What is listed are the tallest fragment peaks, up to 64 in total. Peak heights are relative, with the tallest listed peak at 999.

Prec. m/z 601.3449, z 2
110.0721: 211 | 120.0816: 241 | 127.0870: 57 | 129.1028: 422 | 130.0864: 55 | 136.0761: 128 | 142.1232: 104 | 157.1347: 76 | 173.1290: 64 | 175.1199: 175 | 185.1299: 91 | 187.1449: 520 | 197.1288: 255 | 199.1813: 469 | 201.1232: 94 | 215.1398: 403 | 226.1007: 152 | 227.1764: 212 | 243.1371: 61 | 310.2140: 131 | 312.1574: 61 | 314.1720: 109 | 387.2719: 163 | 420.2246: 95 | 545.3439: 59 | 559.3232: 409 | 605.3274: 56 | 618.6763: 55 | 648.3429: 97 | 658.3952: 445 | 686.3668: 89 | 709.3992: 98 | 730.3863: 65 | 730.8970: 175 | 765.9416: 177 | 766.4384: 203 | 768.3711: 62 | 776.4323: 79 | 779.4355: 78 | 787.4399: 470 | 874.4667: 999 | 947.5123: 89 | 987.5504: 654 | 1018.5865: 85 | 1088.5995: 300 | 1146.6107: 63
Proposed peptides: {"ITLSQ(deam)VGDVIR": "confident"}
Chemical formula: C52H92N14O18
Error: +3.2 ppm
Matched intensity: 56%
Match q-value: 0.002
Protein match: Calglandulin (MYL1, A0A6J0SRC1)
Residues: 65-75
Taxon: Pogona vitticeps
Residues the ladder does not order: G7-D8, V9-I10
Peaks accounted for:
110.0721: 211 none | 120.0816: 241 none | 127.0870: 57 none | 129.1028: 422 none | 130.0864: 55 none | 136.0761: 128 none | 142.1232: 104 none | 157.1347: 76 none | 173.1290: 64 int(LS-CO) | 175.1199: 175 y1+ | 185.1299: 91 none | 187.1449: 520 a2+ | 197.1288: 255 b2-H2O+ | 199.1813: 469 none | 201.1232: 94 int(LS) | 215.1398: 403 b2+ | 226.1007: 152 none | 227.1764: 212 none | 243.1371: 61 none | 310.2140: 131 b3-H2O+ | 312.1574: 61 none | 314.1720: 109 none | 387.2719: 163 y3+ | 420.2246: 95 none | 545.3439: 59 none | 559.3232: 409 y5+ | 605.3274: 56 none | 618.6763: 55 none | 648.3429: 97 none | 658.3952: 445 y6+ | 686.3668: 89 none | 709.3992: 98 none | 730.3863: 65 none | 730.8970: 175 none | 765.9416: 177 none | 766.4384: 203 none | 768.3711: 62 none | 776.4323: 79 none | 779.4355: 78 none | 787.4399: 470 y7+ | 874.4667: 999 y8+ | 947.5123: 89 none | 987.5504: 654 y9+ | 1018.5865: 85 none | 1088.5995: 300 y10+ | 1146.6107: 63 none

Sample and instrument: The study's record names Anolis carolinensis and Pogona vitticeps. Tissue lysed in urea/thiourea/CHAPSO/DTT at 70 °C, homogenized, reduced, alkylated, SP3 bead cleanup, trypsin/LysC digestion, SPE; nano-LC Ultimate 3000 with Orbitrap Exploris 480 and FAIMS. Recorded for this sample: material: back skin. Proteolytic enzyme: trypsin. These are HCD spectra acquired on Orbitrap Exploris 480.